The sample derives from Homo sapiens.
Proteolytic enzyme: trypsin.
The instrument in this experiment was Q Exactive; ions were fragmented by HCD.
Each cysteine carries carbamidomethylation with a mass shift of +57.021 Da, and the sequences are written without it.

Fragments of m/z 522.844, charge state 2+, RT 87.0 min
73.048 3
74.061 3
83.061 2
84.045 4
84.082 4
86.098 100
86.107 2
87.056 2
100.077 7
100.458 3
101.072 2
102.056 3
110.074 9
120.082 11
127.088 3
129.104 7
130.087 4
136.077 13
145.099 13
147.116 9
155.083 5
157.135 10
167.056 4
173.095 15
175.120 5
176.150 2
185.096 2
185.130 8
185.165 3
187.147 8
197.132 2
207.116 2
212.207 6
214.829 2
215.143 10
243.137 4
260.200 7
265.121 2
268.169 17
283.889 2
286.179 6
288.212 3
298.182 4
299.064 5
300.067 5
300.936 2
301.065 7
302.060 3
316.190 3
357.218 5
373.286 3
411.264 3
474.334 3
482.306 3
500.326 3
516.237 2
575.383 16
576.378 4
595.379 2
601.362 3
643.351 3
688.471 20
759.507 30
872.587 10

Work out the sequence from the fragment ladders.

The neutral mass is 1043.673 Da for the 2+ precursor at m/z 522.844.

The y series is read from the C-terminus and starts from water plus a proton (19.018):
y1 147.116: +128.098 = K
y2 260.200: +113.084 = L/I
y3 373.286: +113.086 = L/I
y4 474.334: +101.048 = T
y5 575.383: +101.049 = T
y6 688.471: +113.088 = L/I
y7 759.507: +71.036 = A
y8 872.587: +113.080 = L/I
Last y -> MH+ (whole peptide): 172.09 = tentatively A + T, order unknown

Start at 1.007 (a proton) and follow the b series from the N-terminus:
b2 173.095: +172.088 = tentatively A + T, order unknown
b3 286.179: +113.084 = L/I
b4 357.218: +71.039 = A

Together the steps give <172.088>LALTTLLK, with each open stretch written as its mass. Leu and Ile weigh the same, so both are written L.

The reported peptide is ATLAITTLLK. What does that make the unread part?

AT weighs 172.085, for the gap of 172.088.
Total: 1043.659 Da calculated, 1043.673 Da from the precursor.

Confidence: 99%
Fragment matches: imm. T at 74.061, imm. K-NH3 at 84.082, imm. L/I at 86.098, y1-H2O at 129.104, y1-NH3 at 130.087, a2 at 145.099, y1 at 147.116, b2-H2O at 155.083, internal LA-CO at 157.135, b2 at 173.095, internal LA at 185.130, internal TL-CO at 187.147, internal TL-H2O at 197.132, internal TL at 215.143, y2 at 260.200, b3-H2O at 268.169, b3 at 286.179, internal ITT-H2O at 298.182, internal ITT at 316.190, b4 at 357.218, y3 at 373.286, y4 at 474.334, y5 at 575.383, y6 at 688.471, y7 at 759.507, y8 at 872.587